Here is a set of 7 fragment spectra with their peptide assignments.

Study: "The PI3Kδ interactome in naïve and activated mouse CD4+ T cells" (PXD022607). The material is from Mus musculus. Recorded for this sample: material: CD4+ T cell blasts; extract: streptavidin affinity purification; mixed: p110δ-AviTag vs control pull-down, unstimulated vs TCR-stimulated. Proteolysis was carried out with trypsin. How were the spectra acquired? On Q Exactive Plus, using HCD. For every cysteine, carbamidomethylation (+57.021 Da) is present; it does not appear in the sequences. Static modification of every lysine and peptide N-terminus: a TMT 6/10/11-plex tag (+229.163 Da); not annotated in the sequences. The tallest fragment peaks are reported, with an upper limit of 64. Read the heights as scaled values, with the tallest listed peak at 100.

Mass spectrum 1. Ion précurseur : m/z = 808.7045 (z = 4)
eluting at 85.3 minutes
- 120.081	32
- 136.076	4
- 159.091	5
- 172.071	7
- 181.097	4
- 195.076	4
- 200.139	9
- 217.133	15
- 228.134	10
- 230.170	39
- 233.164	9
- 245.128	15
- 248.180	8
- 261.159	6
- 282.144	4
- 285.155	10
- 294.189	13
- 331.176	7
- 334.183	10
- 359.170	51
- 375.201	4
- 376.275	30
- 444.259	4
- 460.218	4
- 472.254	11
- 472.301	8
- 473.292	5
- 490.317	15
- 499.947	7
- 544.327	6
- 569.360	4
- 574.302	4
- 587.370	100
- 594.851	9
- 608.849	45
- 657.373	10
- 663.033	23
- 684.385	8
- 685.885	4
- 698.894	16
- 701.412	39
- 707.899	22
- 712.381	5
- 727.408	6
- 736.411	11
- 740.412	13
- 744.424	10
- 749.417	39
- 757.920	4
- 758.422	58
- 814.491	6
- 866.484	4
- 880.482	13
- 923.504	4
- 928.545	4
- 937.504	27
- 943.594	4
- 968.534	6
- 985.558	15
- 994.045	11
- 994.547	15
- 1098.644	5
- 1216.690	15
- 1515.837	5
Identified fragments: 120.081 (imm(F)) | 172.071 (GN internal) | 200.139 (NL-CO internal) | 217.133 (PF-CO internal) | 228.134 (NL internal) | 230.170 (tag ion) | 233.164 (LF-CO internal) | 245.128 (PF internal) | 261.159 (LF internal) | 285.155 (IGN internal) | 294.189 (y3^2+) | 359.170 (PFN internal) | 375.201 (FNL internal) | 376.275 (y1) | 460.218 (TPFN internal) | 472.254 (PFNL internal) | 472.301 (b4^2+) | 473.292 (y2-NH3) | 490.317 (y2) | 544.327 (b6^2+) | 569.360 (y3-H2O) | 587.370 (y3) | 608.849 (b7^2+) | 657.373 (b8^2+) | 684.385 (y4-NH3) | 698.894 (b9-H2O^2+) | 701.412 (y4) | 707.899 (b9^2+) | 749.417 (b10-H2O^2+) | 758.422 (b10^2+) | 814.491 (y5) | 880.482 (b12^2+) | 928.545 (y6) | 937.504 (b13^2+) | 943.594 (b4) | 968.534 (y7-NH3) | 985.558 (y7) | 994.045 (b14^2+) | 994.547 (b14^2+ M+1) | 1098.644 (y8) | 1216.690 (b7) | 1515.837 (b10)
Sequence: QKVEGSEPTTPFNLFIGNLNPNK, very high, 99%
Intensity explained: 83%
Backbone bonds with an ion: 17 of 22
Protein match: Nucleolin (Ncl, P09405)

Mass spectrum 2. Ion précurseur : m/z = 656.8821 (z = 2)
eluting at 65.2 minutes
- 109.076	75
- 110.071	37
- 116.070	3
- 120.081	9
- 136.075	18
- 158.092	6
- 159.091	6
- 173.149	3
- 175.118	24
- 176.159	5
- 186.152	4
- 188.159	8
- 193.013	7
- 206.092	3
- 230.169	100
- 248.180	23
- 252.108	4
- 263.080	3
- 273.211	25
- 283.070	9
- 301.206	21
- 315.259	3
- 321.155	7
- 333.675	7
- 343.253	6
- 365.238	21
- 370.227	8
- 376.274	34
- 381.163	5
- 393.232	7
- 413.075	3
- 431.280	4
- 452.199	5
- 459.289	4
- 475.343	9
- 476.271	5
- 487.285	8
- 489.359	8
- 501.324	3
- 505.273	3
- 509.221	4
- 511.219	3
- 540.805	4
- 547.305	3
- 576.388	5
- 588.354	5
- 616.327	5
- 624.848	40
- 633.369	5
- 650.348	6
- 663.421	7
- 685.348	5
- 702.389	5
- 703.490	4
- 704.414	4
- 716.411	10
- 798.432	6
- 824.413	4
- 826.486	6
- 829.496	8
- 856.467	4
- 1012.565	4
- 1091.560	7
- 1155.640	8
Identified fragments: 136.075 (imm(Y)) | 159.091 (imm(W)) | 230.169 (tag ion) | 273.211 (a1) | 301.206 (b1) | 376.274 (y1) | 459.289 (a2) | 487.285 (b2) | 489.359 (y2) | 576.388 (y3) | 650.348 (b3) | 663.421 (y4) | 824.413 (b5) | 826.486 (y5) | 1012.565 (y6)
Sequence: AWYSSIK, very high, 99%
Intensity explained: 36%
Backbone bonds with an ion: 6 of 6

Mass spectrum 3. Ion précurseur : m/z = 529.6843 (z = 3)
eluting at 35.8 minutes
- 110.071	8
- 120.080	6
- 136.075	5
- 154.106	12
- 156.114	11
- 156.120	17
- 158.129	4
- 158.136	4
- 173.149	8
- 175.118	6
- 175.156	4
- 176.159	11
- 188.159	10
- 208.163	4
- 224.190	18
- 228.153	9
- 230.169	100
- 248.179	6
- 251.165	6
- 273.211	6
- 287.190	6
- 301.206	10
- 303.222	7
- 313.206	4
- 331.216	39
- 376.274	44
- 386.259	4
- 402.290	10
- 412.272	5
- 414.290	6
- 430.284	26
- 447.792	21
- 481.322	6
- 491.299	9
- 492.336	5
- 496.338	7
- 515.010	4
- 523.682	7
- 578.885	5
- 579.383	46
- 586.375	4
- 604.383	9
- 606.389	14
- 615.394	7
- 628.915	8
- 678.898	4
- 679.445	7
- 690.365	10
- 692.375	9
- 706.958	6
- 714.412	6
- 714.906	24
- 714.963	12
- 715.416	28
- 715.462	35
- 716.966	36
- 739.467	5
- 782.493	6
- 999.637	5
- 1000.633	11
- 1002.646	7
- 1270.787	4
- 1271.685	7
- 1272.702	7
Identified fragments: 230.169 (tag ion) | 303.222 (a1) | 331.216 (b1) | 376.274 (y1) | 402.290 (a2) | 412.272 (b2-H2O) | 430.284 (b2) | 481.322 (y4^2+) | 491.299 (y2) | 492.336 (b5^2+) | 523.682 (p-H2O^3+) | 579.383 (y6^2+) | 586.375 (y3-H2O) | 604.383 (y3) | 606.389 (b7^2+) | 628.915 (y7^2+) | 782.493 (PVKID internal)
Sequence: TVPVKIDK, very high, 99%
Intensity explained: 43%
Backbone bonds with an ion: 6 of 7
Protein match: Signal recognition particle subunit SRP68 (Srp68, Q8BMA6)

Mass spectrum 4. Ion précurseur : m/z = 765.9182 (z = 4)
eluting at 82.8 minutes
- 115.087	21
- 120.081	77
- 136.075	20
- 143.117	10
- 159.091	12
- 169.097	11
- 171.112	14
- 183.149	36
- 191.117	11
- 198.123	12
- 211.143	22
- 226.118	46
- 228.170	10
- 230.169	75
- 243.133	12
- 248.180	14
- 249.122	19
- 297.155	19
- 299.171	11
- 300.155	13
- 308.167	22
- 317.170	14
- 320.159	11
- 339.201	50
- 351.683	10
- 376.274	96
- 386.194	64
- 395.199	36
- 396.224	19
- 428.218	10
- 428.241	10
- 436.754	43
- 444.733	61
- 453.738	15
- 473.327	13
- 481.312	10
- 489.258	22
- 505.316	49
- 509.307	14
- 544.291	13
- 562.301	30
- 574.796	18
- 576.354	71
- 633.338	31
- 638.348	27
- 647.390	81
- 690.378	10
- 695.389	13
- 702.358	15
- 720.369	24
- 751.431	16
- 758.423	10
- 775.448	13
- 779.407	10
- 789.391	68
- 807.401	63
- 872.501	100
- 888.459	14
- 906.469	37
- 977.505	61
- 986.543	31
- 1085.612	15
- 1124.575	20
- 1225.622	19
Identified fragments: 120.081 (imm(F)) | 143.117 (VA-CO internal) | 171.112 (VA internal) | 183.149 (PL-CO internal) | 198.123 (PQ-CO internal) | 211.143 (PL internal) | 226.118 (PQ internal) | 230.169 (tag ion) | 243.133 (LE internal) | 249.122 (FT internal) | 297.155 (PQA internal) | 299.171 (LQG internal) | 300.155 (GLE internal) | 320.159 (AFT internal) | 339.201 (PLQ internal) | 376.274 (y1) | 396.224 (PLQG internal) | 428.241 (y6-NH3^2+) | 436.754 (y6^2+) | 505.316 (y2) | 509.307 (PLQGL internal) | 544.291 (b4-H2O) | 562.301 (b4) | 576.354 (y3) | 633.338 (b5) | 638.348 (PLQGLE internal) | 647.390 (y4) | 702.358 (b6-H2O) | 720.369 (b6) | 758.423 (y5-NH3) | 775.448 (y5) | 779.407 (a7) | 789.391 (b7-H2O) | 807.401 (b7) | 872.501 (y6) | 888.459 (b8-H2O) | 906.469 (b8) | 977.505 (b9) | 986.543 (y7) | 1085.612 (y8) | 1124.575 (b10) | 1225.622 (b11)
Sequence: SSGTASSVAFTPLQGLEIVNPQAAEK, very high, 99%
Intensity explained: 77%
Backbone bonds with an ion: 16 of 25
Protein match: U4/U6 small nuclear ribonucleoprotein Prp31 (Prpf31, Q8CCF0)

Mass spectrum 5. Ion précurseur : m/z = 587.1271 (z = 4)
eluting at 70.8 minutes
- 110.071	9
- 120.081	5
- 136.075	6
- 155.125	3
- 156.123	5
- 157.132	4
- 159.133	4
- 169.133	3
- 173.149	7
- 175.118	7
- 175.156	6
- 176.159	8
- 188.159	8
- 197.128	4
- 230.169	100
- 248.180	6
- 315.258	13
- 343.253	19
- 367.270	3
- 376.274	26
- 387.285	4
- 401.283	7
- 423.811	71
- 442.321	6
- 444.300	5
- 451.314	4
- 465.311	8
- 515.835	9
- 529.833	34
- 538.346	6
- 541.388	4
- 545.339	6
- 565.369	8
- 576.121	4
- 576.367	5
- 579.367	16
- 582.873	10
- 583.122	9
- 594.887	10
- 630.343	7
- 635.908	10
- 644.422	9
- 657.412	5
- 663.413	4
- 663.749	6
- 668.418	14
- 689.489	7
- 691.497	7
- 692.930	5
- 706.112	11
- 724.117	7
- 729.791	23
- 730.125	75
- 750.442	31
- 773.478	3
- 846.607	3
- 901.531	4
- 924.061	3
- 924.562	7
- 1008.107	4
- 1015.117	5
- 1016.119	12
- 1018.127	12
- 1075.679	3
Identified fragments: 230.169 (tag ion) | 315.258 (a1) | 343.253 (b1) | 367.270 (y2^2+) | 376.274 (y1) | 401.283 (b3^2+) | 423.811 (y3^2+) | 444.300 (b2) | 465.311 (b4^2+) | 529.833 (b5^2+) | 538.346 (y5^2+) | 579.367 (b6^2+) | 582.873 (p-NH3^4+) | 583.122 (p-NH3^4+ M+1) | 594.887 (y6^2+) | 635.908 (b7^2+) | 644.422 (y7^2+) | 657.412 (b11^3+) | 668.418 (y11^3+) | 692.930 (b8^2+) | 750.442 (b9^2+) | 846.607 (y3) | 1075.679 (y5)
Sequence: ITKQEVLNDLKK, very high, 99%
Intensity explained: 56%
Backbone bonds with an ion: 11 of 11

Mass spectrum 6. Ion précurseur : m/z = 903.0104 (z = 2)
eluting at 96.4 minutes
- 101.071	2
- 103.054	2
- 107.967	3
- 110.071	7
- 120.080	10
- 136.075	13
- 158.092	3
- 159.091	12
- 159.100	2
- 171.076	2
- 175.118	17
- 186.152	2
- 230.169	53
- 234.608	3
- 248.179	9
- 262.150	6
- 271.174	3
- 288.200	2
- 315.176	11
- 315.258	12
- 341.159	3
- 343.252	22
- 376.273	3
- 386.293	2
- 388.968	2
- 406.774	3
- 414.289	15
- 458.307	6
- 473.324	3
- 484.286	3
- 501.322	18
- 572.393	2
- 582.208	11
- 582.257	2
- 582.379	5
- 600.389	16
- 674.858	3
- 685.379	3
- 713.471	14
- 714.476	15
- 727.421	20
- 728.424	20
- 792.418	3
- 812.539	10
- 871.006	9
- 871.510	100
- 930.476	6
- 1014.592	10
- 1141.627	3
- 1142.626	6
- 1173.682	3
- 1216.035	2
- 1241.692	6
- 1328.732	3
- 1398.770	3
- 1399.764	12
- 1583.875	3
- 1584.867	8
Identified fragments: 158.092 (y1-NH3) | 159.091 (imm(W)) | 175.118 (y1) | 230.169 (tag ion) | 271.174 (y2-NH3) | 288.200 (y2) | 315.258 (a1) | 343.252 (b1) | 386.293 (a2) | 414.289 (b2) | 458.307 (y4) | 473.324 (a3) | 501.322 (b3) | 572.393 (a4) | 582.379 (b4-H2O) | 600.389 (b4) | 713.471 (b5) | 727.421 (y6-CH4SO) | 812.539 (b6) | 871.006 (p-CH4SO^2+) | 1014.592 (b8) | 1141.627 (y10-CH4SO) | 1398.770 (y13-CH4SO)
Sequence: LASVLVSDWM(ox)AVIR, very high, 99%
Intensity explained: 47%
Backbone bonds with an ion: 10 of 13
Protein match: Serine/threonine-protein phosphatase 1 regulatory subunit 10 (Ppp1r10, Q80W00)

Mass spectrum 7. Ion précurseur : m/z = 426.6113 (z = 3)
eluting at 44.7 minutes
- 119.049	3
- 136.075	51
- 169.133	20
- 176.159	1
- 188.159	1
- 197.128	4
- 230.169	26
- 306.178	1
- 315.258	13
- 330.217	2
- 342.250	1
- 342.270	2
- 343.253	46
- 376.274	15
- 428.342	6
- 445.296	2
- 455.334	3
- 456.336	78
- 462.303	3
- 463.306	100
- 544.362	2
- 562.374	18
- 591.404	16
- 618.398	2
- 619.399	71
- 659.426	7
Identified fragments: 136.075 (imm(Y)) | 169.133 (PV-CO internal) | 197.128 (PV internal) | 230.169 (tag ion) | 315.258 (a1) | 330.217 (y4^2+) | 343.253 (b1) | 376.274 (y1) | 428.342 (a2) | 445.296 (y2-H2O) | 456.336 (b2) | 463.306 (y2) | 544.362 (y3-H2O) | 562.374 (y3) | 591.404 (a3) | 619.399 (b3) | 659.426 (y4)
Sequence: LLYPVSK, very high, 99%
Intensity explained: 96%
Backbone bonds with an ion: 6 of 6